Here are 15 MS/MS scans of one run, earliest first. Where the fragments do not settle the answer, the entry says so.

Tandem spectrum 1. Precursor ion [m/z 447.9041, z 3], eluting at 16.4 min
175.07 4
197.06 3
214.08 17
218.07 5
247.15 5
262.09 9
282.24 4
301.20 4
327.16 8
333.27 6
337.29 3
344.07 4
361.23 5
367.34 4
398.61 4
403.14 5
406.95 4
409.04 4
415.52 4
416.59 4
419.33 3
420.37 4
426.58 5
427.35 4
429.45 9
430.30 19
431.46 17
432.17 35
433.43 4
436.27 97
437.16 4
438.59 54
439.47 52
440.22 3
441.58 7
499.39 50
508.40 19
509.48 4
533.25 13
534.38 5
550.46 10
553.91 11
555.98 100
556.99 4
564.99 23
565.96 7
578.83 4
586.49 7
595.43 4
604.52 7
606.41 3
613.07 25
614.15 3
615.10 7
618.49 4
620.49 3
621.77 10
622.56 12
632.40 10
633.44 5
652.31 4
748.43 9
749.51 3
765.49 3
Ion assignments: nothing assigned
Putative peptide: not identified

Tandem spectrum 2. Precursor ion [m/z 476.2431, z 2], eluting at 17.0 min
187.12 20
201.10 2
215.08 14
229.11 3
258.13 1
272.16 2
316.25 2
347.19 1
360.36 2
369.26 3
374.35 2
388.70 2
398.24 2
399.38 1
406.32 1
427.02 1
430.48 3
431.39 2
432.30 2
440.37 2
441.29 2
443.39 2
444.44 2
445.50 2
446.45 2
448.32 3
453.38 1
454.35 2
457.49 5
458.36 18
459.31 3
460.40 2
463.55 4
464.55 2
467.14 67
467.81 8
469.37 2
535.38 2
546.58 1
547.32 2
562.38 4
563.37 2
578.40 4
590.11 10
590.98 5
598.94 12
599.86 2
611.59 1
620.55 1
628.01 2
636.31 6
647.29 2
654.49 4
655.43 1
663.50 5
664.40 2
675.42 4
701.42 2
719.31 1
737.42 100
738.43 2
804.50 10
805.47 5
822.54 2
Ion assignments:
535.38 → y4
636.31 → y5
737.42 → y6
369.26 → y6++
215.08 → b2
316.25 → b3
805.47 → b7
187.12 → a2
467.14 → parent-H2O++
738.43 → y6 M+1
Putative peptide: TITTEMQK, 65%

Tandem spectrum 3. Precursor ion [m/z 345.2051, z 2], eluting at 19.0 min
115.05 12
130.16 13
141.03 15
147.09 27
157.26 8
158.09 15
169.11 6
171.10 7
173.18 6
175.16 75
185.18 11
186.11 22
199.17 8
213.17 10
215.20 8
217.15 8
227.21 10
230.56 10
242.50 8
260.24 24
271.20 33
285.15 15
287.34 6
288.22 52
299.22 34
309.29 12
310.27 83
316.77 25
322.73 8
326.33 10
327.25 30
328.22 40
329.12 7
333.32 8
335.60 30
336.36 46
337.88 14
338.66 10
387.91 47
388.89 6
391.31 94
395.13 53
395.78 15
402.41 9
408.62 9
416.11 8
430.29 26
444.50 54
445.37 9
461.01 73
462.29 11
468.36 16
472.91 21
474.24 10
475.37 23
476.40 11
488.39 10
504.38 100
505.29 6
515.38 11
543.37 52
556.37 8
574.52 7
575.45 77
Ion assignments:
147.09 → y1
260.24 → y2
391.31 → y3
504.38 → y4
575.45 → y5
288.22 → y5++
316.77 → y6++
115.05 → b2
186.11 → b3
299.22 → b4
430.29 → b5
543.37 → b6
130.16 → y1-NH3
169.11 → b3-NH3
158.09 → a3
336.36 → parent-H2O++
505.29 → y4 M+1
Putative peptide: GGAIMIK, 90%
Calculated monoisotopic mass: 688.3942 Da
Precursor mass error: +2.1 ppm
Intensity explained: 41%
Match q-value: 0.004
Residues whose order the peaks leave open: none

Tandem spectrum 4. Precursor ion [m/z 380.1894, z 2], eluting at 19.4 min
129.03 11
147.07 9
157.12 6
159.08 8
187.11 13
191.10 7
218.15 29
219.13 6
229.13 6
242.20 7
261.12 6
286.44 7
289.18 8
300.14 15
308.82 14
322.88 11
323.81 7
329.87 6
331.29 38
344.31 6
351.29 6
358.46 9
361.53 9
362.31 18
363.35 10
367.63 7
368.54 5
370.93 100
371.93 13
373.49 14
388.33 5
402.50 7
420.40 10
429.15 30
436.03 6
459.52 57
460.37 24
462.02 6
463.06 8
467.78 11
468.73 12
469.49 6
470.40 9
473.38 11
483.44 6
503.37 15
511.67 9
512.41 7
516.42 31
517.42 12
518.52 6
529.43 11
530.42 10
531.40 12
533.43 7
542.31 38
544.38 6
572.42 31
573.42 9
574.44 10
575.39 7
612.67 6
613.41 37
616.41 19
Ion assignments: nothing assigned
Putative peptide: no reliable match

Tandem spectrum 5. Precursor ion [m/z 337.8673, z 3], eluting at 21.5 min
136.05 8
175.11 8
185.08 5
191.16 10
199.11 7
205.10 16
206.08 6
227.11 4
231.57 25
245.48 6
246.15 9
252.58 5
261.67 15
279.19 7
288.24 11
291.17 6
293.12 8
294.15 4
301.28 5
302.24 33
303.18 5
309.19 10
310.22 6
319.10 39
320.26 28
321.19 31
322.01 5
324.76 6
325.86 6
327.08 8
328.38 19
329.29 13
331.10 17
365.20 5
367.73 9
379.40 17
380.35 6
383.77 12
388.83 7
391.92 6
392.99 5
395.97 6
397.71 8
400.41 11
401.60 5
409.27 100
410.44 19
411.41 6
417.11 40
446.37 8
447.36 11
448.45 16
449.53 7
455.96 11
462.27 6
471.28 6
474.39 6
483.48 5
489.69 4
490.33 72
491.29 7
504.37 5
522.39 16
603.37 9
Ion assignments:
246.15 → y2
409.27 → y3
522.39 → y4
261.67 → y4++
490.33 → b4
603.37 → b5
302.24 → b5++
383.77 → b6++
309.19 → b3-H2O
136.05 → imm(Y)
410.44 → y3 M+1
491.29 → b4 M+1
Putative peptide: KTPYIYVK, 65%

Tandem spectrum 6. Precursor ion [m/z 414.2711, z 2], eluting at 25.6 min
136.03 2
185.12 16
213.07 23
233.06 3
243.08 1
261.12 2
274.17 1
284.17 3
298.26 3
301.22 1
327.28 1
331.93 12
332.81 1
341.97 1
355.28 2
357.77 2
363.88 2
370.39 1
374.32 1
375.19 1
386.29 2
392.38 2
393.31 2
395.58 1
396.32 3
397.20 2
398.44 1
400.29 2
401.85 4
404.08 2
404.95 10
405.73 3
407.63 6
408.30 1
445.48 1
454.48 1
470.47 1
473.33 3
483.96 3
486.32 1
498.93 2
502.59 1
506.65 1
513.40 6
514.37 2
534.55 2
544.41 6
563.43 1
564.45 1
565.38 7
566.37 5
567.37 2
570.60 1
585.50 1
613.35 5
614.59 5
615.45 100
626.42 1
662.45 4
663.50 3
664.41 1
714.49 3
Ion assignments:
473.33 → y4
544.41 → y5
615.45 → y6
714.49 → y7
357.77 → y7++
213.07 → b2
284.17 → b3
185.12 → a2
404.95 → parent-H2O++
Putative peptide: IVAAVNIK, 85%
Calculated monoisotopic mass: 826.5276 Da
Precursor mass error: +0.0 ppm
Intensity explained: 57%
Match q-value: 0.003
Residues whose order the peaks leave open: V5-K8

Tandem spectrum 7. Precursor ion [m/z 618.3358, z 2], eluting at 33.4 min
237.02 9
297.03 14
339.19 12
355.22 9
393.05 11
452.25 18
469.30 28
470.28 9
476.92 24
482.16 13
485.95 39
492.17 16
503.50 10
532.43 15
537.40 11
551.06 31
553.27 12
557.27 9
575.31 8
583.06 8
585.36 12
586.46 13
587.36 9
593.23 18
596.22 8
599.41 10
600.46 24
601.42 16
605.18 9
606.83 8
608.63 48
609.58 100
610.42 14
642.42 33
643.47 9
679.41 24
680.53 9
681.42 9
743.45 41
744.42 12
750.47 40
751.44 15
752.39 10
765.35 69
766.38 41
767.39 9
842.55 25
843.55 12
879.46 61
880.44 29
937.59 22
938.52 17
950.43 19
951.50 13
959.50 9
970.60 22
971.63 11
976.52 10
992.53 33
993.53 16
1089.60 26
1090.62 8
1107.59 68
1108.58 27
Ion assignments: nothing assigned
Putative peptide: unassigned

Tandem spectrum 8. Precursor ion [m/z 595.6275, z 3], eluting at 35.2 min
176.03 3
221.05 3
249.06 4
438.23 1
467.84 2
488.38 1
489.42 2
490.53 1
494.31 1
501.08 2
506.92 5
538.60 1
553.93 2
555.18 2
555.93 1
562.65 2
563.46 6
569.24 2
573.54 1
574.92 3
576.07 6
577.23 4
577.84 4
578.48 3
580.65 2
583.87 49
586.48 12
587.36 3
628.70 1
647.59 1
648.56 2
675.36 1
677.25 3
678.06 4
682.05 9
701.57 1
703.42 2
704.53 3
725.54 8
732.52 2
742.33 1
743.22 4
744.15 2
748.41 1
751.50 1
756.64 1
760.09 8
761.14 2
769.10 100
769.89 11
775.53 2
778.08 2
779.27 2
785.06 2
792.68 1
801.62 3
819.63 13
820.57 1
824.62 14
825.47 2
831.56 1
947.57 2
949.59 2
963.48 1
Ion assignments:
576.07 → y10++
682.05 → y12++
725.54 → y13++
769.10 → y14++
819.63 → y15++
249.06 → b2
760.09 → y14-H2O++
775.53 → b14-H2O++
221.05 → a2
Putative peptide: FTSSPDTDKQALFEAK, 90%
Calculated monoisotopic mass: 1783.8628 Da
Precursor mass error: -1.2 ppm
Intensity explained: 44%
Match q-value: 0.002
Residues whose order the peaks leave open: P5-D6, T7-K16

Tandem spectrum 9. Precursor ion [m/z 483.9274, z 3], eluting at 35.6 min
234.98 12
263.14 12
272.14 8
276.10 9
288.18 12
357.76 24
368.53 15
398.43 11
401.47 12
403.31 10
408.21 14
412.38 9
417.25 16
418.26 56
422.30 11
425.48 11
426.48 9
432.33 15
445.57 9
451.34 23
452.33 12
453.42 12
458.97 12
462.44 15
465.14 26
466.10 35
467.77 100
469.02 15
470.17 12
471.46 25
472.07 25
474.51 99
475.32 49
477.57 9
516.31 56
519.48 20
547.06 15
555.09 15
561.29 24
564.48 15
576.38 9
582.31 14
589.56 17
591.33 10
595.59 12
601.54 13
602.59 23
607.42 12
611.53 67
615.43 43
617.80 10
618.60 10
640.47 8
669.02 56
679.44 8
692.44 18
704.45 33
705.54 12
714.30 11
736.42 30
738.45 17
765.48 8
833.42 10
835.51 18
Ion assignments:
272.14 → y2
516.31 → y4
615.43 → y5
714.30 → y6
357.76 → y6++
422.30 → y7++
607.42 → b6
736.42 → b7
835.51 → b8
418.26 → b8++
467.77 → b9++
Putative peptide: HAIATIEVVDEPR, 90%
Calculated monoisotopic mass: 1448.7623 Da
Precursor mass error: -1.4 ppm
Intensity explained: 27%
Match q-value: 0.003
Residues whose order the peaks leave open: H1-I6, D10-E11, P12-R13

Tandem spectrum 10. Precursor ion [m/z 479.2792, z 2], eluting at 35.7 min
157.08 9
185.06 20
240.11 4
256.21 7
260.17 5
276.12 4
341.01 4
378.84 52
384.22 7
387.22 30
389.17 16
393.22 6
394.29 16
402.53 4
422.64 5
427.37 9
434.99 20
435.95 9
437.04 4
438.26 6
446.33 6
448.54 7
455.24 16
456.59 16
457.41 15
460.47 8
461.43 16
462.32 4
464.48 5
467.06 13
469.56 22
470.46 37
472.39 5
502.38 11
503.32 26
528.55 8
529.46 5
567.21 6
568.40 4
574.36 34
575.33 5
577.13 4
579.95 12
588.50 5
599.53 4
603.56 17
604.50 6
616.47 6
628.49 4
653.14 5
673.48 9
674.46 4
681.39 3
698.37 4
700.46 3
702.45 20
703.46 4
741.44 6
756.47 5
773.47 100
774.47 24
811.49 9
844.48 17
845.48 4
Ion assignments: nothing assigned
Putative peptide: no reliable match

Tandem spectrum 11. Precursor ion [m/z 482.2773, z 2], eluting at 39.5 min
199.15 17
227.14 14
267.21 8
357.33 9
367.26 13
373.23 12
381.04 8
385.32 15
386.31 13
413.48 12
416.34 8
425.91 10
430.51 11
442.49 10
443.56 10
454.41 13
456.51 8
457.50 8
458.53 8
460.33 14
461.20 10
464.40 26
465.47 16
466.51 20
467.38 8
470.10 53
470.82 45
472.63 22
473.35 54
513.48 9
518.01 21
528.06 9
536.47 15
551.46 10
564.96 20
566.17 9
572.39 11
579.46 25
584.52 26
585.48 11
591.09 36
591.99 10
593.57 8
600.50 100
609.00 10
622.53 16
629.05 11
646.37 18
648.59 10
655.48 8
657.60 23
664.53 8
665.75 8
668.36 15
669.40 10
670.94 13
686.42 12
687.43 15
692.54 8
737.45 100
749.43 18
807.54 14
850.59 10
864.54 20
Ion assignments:
551.46 → y5
622.53 → y6
737.45 → y7
850.59 → y8
425.91 → y8++
227.14 → b2
470.10 → b5
267.21 → y5-H2O++
199.15 → a2
473.35 → parent-H2O++
Putative peptide: LLDAGLAYK, 55%

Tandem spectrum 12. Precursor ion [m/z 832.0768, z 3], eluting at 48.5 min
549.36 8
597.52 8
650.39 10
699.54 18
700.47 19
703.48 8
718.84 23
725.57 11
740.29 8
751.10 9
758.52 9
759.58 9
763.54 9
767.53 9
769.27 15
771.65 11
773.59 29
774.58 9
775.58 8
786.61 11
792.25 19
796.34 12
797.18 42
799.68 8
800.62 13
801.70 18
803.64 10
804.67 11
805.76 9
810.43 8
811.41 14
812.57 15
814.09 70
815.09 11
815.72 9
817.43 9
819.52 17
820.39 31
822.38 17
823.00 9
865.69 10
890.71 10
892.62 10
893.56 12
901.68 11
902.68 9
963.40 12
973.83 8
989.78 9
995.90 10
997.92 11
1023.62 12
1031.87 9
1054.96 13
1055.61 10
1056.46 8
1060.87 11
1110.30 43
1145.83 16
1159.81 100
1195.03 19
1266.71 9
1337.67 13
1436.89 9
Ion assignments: nothing assigned
Putative peptide: unassigned

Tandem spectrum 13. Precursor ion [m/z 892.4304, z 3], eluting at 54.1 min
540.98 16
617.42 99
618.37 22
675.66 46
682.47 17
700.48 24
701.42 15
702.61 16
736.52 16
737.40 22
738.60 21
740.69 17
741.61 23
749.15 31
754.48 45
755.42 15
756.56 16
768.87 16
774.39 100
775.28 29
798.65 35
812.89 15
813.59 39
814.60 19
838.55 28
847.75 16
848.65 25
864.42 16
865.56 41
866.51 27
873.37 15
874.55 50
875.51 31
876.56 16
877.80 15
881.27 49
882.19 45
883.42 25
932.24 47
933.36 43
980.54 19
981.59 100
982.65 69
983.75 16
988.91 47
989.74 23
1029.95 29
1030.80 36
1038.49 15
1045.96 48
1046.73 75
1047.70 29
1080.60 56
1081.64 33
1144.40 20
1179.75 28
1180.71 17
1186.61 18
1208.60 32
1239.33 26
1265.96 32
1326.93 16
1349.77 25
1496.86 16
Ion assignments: nothing assigned
Putative peptide: not identified

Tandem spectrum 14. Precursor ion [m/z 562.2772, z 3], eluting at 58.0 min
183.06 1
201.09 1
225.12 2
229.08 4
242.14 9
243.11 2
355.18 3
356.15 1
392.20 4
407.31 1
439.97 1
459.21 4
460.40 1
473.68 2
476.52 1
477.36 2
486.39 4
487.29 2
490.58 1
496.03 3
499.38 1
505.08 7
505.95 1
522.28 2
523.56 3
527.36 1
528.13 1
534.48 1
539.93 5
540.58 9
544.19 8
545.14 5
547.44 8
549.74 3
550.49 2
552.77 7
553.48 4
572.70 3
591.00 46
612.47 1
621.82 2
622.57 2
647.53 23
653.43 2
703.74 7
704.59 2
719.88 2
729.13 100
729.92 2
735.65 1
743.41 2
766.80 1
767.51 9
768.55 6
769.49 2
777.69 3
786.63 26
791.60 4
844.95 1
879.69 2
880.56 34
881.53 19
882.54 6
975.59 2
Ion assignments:
547.44 → y8++
591.00 → y9++
647.53 → y10++
729.13 → y11++
786.63 → y12++
229.08 → b2
392.20 → b3
505.08 → b4
505.95 → b4 M+1
Putative peptide: LDYLSFEEDELRR, 95%
Calculated monoisotopic mass: 1683.8104 Da
Precursor mass error: -0.4 ppm
Intensity explained: 51%
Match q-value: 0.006
Residues whose order the peaks leave open: F6-R13

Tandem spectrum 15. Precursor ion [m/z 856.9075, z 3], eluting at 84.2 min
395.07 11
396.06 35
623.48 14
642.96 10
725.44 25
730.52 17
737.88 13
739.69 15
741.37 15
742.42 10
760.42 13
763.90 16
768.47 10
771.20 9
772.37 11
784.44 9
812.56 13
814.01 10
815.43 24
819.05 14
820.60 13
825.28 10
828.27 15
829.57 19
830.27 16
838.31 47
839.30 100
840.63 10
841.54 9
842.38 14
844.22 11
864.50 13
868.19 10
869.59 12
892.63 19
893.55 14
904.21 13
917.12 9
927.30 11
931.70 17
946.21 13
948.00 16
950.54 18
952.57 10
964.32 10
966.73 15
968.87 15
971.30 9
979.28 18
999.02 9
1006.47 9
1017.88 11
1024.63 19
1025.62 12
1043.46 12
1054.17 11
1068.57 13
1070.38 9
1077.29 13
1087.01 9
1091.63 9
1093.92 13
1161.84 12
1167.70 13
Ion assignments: nothing assigned
Putative peptide: not identified

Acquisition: Sample conditions: run type: fraction series; organism: Methanosaeta and Candidatus Velamenicoccus archaeovorus (enrichment culture); material: cells; medium: methanogenic medium with limonene as carbon source; fraction: gel slice 10. The enzyme used for digestion was trypsin. Acquisition details: instrument LTQ Orbitrap Velos, fragmentation CID. The fragment scans are low resolution (about ±0.5 m/z).